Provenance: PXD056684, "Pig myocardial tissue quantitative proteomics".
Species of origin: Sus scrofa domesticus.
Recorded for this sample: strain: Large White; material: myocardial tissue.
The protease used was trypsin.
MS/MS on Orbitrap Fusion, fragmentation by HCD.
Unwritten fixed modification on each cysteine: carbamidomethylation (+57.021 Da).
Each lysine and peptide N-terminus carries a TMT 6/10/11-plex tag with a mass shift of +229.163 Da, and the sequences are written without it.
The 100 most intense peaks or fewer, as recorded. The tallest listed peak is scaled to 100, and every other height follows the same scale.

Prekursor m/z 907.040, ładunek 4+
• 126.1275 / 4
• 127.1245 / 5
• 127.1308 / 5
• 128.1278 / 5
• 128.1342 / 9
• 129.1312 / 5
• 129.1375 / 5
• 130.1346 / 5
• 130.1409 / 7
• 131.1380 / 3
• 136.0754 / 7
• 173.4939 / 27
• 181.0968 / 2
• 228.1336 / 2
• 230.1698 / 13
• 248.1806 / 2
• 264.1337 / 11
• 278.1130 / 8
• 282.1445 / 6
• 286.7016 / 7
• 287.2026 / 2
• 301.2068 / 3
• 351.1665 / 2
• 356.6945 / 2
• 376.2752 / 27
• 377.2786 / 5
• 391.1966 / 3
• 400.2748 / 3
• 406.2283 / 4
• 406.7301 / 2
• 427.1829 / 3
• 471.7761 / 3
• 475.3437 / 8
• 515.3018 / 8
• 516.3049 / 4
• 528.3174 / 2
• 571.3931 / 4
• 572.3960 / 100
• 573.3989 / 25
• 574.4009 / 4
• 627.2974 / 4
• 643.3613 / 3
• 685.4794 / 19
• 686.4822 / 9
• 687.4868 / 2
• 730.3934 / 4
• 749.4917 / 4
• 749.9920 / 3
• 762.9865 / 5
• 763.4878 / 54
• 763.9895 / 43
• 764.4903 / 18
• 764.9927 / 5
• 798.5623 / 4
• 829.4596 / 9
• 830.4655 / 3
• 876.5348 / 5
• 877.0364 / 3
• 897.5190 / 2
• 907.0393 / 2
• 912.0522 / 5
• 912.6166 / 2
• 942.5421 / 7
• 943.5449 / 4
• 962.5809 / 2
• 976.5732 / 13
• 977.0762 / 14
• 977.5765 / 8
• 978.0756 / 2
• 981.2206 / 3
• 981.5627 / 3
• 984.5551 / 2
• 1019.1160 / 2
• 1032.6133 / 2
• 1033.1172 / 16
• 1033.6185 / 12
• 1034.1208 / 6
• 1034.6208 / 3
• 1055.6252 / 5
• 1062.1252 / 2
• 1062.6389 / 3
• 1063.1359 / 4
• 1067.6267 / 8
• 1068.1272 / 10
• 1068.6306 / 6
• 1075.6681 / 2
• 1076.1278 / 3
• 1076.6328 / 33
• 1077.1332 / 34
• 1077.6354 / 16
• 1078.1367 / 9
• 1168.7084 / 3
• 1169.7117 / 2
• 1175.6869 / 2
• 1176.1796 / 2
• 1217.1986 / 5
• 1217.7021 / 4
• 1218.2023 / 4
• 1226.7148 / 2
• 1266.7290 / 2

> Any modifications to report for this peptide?
None.

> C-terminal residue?
The residue is lysine (K).

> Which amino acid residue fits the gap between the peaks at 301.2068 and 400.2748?
The difference is 99.0680, which corresponds to valine (V), residue mass 99.0684.

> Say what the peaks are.
y1 at 376.2752, y2 at 475.3437, y3 at 572.3960, y3(2+) at 286.7016, y4 at 685.4794, y5 at 798.5623, y7 at 1075.6681, b1 at 301.2068, b2 at 400.2748, b3 at 515.3018, b4 at 643.3613, b5 at 730.3934, b6 at 829.4596, b7 at 942.5421, b8 at 1055.6252, b9 at 1168.7084, b10(2+) at 763.4878, b12(2+) at 876.5348, b13(2+) at 912.0522, b14(2+) at 976.5732, b15(2+) at 1033.1172, b16(2+) at 1076.6328, b18(2+) at 1175.6869, b16-H2O(2+) at 1067.6267, b19-H2O(2+) at 1217.1986, b20-H2O(2+) at 1266.7290, p(4+) at 907.0393, int NL at 228.1336, int YN at 278.1130, int YNL at 391.1966, int PEAE at 427.1829, int PEAELS at 627.2974, imm. Y at 136.0754, cleaved tag at 230.1698, tag reporter at 126.1275, tag reporter at 127.1245, tag reporter at 127.1308, tag reporter at 128.1278, tag reporter at 128.1342, tag reporter at 129.1312, tag reporter at 129.1375, tag reporter at 130.1346, tag reporter at 130.1409, tag reporter at 131.1380, y3(2+) M+1 at 287.2026, y1 M+1 at 377.2786, b3 M+1 at 516.3049, y3 M+1 at 573.3989, y3 M+2 at 574.4009, y4 M+1 at 686.4822, y4 M+2 at 687.4868, b10(2+) M+1 at 763.9895, b10(2+) M+2 at 764.4903, b10(2+) M+3 at 764.9927, b6 M+1 at 830.4655, b12(2+) M+1 at 877.0364, b7 M+1 at 943.5449, b14(2+) M+1 at 977.0762, b14(2+) M+2 at 977.5765, b14(2+) M+3 at 978.0756, b15(2+) M+1 at 1033.6185, b15(2+) M+2 at 1034.1208, b15(2+) M+3 at 1034.6208, b16-H2O(2+) M+1 at 1068.1272, b16-H2O(2+) M+2 at 1068.6306, b16(2+) M+1 at 1077.1332, b16(2+) M+2 at 1077.6354, b16(2+) M+3 at 1078.1367, b9 M+1 at 1169.7117, b18(2+) M+1 at 1176.1796, b19-H2O(2+) M+1 at 1217.7021, b19-H2O(2+) M+2 at 1218.2023

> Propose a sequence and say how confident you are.
AVDQSVLLLKPEAELSPTTVYNLLPVK (confident, 99%)

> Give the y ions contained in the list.
y1, y2, y3, y4, y5 and y7.

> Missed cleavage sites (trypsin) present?
The peptide contains none.